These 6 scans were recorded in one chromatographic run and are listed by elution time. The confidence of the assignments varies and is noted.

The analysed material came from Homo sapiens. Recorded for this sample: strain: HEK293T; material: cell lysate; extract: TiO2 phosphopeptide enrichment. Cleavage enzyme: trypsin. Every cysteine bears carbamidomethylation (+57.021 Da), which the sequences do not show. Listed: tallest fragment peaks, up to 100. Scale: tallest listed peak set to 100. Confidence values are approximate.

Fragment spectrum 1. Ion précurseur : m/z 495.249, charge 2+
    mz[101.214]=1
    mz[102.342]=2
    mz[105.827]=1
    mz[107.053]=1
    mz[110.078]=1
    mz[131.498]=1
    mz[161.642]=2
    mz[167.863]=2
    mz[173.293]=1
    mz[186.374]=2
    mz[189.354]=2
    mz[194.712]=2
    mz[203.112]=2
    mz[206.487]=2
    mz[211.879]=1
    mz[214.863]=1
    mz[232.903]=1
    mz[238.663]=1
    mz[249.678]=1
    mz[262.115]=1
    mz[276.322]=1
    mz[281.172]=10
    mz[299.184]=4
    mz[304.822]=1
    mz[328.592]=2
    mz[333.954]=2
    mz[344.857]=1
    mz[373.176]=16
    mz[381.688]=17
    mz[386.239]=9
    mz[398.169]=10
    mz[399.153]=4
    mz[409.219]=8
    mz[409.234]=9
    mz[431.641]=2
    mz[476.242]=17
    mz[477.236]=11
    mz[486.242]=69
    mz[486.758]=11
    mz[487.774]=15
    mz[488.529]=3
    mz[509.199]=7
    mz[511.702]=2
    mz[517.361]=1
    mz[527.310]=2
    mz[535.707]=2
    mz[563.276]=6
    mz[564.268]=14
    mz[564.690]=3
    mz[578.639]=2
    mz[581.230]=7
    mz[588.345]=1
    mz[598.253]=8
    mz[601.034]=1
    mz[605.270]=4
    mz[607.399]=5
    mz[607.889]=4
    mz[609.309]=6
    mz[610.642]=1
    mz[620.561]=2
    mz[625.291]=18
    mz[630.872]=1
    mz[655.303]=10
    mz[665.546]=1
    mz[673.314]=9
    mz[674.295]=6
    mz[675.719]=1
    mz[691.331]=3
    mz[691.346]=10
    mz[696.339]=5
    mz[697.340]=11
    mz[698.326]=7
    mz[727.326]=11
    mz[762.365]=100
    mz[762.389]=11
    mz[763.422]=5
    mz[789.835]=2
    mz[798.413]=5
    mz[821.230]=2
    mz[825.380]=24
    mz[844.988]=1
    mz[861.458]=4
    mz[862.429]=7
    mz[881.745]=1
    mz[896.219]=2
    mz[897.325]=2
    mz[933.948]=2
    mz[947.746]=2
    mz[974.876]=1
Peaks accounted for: none made
Peptide call: unknown
Neutral mass: 988.483 Da

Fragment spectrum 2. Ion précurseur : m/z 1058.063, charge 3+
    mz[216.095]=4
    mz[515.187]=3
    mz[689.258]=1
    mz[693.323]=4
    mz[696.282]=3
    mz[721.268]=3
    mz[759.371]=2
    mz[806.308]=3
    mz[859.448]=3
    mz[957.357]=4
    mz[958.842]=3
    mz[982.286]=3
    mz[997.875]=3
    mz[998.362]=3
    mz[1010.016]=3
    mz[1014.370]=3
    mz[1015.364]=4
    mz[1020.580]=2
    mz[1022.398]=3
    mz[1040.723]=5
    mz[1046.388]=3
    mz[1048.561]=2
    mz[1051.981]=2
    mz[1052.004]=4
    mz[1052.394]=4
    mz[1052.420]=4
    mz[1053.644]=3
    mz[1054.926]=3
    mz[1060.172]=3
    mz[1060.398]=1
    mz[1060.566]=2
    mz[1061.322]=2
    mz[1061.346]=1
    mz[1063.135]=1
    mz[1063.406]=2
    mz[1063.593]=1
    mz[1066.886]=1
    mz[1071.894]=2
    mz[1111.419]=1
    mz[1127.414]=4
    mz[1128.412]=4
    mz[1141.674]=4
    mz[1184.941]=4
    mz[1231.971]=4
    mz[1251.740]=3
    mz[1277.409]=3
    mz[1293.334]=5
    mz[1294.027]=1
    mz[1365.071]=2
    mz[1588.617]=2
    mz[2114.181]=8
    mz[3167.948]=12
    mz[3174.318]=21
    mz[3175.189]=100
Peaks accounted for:
806.308,y7
957.357,y20 2+
1014.370,y21 2+
1231.971,y26 2+
997.875,b21 2+
1046.388,y11-H2O
1128.412,b13-NH3
1052.394,precursor-NH3 3+
Peptide call: SGGNSYGSGGASYNPGSHGGY(ph)GGGSGGGSSY(ph)QGK [about even, 40%]; alternatively SGGNSYGSGGASYNPGSHGGY(ph)GGGSGGGSS(ph)YQGK [less likely, 5%]
Localization is not certain.
Neutral mass: 3171.167 Da

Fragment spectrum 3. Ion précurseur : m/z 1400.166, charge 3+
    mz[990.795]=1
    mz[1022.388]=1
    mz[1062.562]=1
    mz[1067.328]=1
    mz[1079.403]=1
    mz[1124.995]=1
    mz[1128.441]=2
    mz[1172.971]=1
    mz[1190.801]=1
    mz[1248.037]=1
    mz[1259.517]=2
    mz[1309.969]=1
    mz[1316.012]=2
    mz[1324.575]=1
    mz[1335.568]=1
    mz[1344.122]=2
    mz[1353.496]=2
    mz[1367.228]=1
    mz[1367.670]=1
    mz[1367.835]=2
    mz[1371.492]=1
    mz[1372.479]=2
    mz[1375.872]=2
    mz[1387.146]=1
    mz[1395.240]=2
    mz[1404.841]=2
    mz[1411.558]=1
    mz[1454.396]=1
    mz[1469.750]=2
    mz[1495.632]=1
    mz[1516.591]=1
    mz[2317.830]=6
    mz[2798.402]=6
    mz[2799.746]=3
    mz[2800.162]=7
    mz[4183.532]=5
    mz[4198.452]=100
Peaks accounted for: none made
Peptide call: no reliable match
Neutral mass: 4197.476 Da

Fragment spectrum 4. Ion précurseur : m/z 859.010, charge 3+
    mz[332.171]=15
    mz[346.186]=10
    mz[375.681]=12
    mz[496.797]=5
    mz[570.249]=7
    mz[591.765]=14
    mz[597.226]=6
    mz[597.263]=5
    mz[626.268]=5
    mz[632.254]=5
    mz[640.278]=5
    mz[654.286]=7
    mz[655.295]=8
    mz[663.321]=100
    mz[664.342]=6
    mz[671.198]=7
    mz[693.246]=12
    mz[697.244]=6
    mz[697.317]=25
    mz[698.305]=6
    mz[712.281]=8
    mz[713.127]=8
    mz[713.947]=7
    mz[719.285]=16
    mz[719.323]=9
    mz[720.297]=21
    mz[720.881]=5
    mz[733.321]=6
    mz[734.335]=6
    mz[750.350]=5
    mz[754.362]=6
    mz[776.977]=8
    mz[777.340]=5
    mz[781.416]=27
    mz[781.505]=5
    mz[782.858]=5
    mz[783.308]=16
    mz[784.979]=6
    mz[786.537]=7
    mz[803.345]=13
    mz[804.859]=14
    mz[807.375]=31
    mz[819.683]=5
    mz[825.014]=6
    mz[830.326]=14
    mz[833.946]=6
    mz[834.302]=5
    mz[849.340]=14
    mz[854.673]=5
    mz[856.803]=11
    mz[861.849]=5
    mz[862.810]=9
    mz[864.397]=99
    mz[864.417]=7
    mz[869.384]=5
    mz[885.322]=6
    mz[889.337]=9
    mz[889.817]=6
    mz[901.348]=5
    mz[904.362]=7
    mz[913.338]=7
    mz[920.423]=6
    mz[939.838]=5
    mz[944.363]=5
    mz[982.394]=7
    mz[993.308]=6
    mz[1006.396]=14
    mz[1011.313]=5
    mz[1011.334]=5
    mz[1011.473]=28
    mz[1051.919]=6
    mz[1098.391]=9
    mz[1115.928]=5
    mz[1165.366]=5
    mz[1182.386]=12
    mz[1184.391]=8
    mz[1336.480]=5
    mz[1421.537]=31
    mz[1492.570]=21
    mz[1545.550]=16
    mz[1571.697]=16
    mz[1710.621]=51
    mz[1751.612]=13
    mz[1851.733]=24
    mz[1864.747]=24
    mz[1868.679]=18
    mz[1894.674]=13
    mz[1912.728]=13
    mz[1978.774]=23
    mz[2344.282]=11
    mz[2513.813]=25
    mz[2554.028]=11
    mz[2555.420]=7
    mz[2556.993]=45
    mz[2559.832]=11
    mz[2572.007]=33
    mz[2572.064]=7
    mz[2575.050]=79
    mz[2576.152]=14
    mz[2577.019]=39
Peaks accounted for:
346.186,y4
663.321,y7
332.171,y7 2+
750.350,y8
375.681,y8 2+
807.375,y9
864.397,y10
1011.473,y11
591.765,y13 2+
697.317,y16 2+
782.858,y19 2+
904.362,y20 2+
1864.747,y21
1978.774,y22
597.226,b6
1011.334,b9
1182.386,b12
1336.480,b14
1912.728,b21
733.321,y8-NH3
640.278,y15-NH3 2+
993.308,b9-H2O
1165.366,b12-NH3
1751.612,b19-NH3
1894.674,b21-H2O
Peptide call: GFGDGYNGY(ph)GGGPGGGNFGGSPGYGGGR [more likely than not, 80%]; alternatively GFGDGY(ph)NGYGGGPGGGNFGGSPGYGGGR [less likely, 5%]
Localization is not certain.
Taxon: Homo sapiens
Neutral mass: 2574.008 Da

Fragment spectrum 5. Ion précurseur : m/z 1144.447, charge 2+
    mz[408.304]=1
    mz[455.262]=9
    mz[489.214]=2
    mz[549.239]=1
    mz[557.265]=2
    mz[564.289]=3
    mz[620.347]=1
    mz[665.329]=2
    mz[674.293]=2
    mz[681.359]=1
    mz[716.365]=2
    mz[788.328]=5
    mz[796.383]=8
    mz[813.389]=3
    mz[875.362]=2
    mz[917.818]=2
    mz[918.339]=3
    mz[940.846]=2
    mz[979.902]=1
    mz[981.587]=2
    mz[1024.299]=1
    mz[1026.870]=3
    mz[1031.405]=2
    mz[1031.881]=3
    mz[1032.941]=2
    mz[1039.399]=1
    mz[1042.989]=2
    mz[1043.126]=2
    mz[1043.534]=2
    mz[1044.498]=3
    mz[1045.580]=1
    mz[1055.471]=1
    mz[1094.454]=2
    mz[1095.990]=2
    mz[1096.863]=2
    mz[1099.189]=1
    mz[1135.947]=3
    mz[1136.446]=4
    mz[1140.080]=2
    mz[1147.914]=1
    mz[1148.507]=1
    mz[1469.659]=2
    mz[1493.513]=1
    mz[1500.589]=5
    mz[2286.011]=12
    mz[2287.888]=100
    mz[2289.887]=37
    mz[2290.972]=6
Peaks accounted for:
489.214,y3
788.328,y6
875.362,y7
455.262,b4
681.359,b6
796.383,b7
1055.471,b10
1500.589,b13
1135.947,precursor-NH3 2+
2287.888,precursor
1136.446,precursor-NH3 2+ 13C
Peptide call: LNINPEDGMADY(ph)SDPSY(ph)VK [more likely than not, 70%]; alternatively LNINPEDGMADY(ph)SDPS(ph)YVK [less likely, 10%]; alternatively LNINPEDGMADYS(ph)DPSY(ph)VK [less likely, 10%]
Localization is not certain.
Taxon: Homo sapiens
Neutral mass: 2286.879 Da

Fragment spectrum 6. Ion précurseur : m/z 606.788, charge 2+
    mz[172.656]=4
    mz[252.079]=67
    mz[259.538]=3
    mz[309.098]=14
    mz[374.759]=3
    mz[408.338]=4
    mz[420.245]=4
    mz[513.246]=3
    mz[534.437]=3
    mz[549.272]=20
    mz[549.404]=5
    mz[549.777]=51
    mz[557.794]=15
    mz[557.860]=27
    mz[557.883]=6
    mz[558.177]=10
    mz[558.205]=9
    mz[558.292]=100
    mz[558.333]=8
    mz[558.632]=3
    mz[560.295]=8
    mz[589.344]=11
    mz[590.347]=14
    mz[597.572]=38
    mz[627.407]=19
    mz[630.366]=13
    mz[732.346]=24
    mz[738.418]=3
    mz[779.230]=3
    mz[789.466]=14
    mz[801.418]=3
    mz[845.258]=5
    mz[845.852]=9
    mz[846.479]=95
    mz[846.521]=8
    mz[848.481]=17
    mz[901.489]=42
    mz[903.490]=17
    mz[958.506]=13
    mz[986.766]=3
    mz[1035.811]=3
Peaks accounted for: none made
Peptide call: no reliable match
Neutral mass: 1211.561 Da